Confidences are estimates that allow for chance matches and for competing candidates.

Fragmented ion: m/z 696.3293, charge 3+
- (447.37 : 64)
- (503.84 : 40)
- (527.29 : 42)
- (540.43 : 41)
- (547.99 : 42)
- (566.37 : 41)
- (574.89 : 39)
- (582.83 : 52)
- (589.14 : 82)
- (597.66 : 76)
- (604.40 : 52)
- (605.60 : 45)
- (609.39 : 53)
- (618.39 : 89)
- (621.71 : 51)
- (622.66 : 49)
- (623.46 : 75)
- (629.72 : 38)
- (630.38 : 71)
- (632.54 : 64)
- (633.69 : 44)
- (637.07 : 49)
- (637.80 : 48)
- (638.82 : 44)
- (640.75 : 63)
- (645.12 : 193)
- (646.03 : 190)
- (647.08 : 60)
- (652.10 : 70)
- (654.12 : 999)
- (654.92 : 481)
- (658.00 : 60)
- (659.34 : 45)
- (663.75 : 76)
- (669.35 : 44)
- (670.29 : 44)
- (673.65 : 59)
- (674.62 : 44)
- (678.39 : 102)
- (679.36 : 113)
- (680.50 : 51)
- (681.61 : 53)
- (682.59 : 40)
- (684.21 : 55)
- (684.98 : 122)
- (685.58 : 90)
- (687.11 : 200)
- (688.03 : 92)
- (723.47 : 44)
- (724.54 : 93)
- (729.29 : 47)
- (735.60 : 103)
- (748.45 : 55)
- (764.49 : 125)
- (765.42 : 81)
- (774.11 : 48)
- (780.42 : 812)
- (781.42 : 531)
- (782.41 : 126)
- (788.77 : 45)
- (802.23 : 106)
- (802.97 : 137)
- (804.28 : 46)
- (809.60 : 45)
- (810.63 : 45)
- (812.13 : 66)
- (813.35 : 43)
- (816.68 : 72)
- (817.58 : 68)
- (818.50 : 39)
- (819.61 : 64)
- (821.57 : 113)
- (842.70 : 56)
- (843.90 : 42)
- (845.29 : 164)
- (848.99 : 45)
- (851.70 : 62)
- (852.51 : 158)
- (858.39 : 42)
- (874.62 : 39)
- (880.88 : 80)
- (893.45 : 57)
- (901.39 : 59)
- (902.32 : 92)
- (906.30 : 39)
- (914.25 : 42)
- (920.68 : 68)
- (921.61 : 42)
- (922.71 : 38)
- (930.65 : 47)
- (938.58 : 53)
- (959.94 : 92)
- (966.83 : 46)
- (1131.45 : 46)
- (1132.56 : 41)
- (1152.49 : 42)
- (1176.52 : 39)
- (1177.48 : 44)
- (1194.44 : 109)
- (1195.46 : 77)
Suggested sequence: FLENNYPDSNIGNYLDAK
Confidence: confident, 99%
Also possible: n/a
Precursor mass error: +0.8 ppm; Intensity explained: 28%; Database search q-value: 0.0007; Precursor neutral mass: 2085.966 Da
Peak labels:
609.39,y5
723.47,y6
780.42,y7
893.45,y8
654.12,y12++
735.60,y13++
618.39,b5
1194.44,b10
821.57,b14++
764.49,b6-NH3
1195.46,b10 M+1

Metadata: Species listed for the study: Bathymodiolus thermophilus and Bathymodiolus azoricus. Sample conditions: material: gill tissue. Protease: trypsin. MS2 resolution: low (0.5 m/z tolerance).